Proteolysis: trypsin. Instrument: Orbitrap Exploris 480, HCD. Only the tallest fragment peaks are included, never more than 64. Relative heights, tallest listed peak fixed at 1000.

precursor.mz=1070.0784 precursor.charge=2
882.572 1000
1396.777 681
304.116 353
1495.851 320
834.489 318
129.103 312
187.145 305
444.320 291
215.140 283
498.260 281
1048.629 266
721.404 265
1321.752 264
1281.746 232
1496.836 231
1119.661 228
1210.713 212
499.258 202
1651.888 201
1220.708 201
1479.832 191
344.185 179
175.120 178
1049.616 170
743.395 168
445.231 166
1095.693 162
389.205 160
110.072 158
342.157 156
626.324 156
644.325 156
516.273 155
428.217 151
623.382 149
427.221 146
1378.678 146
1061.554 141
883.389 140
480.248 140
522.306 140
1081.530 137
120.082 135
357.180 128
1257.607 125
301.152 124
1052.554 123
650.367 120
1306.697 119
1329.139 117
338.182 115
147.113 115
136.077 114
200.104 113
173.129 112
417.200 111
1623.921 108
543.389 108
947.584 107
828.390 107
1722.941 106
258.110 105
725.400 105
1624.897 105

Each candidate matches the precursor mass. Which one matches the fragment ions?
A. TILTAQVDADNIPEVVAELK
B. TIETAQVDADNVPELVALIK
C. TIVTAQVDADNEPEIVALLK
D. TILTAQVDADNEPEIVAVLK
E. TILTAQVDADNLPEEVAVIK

Pick B, TIETAQVDADNVPELVALIK.

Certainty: 90%
Labelled peaks:
ion	m/z
y1 +K	147.11
y4 +ALI	444.32
y5 +V	543.39
y8 +PEL	882.57
y10 +NV	1095.69
y11 +D	1210.71
y12 +A	1281.75
y13 +D	1396.78
y14 +V	1495.85
y15 +Q	1623.92
b2 +TI	215.14
b3 +E	344.19
b4 +T	445.23
b5 +A	516.27
b6 +Q	644.33
b7 +V	743.40
b12	1257.61
y1-H2O	129.10
b4-H2O	427.22
b5-H2O	498.26
b6-H2O	626.32
a2	187.15
internal AQ	200.10
internal TAQ	301.15
internal PELVAL	623.38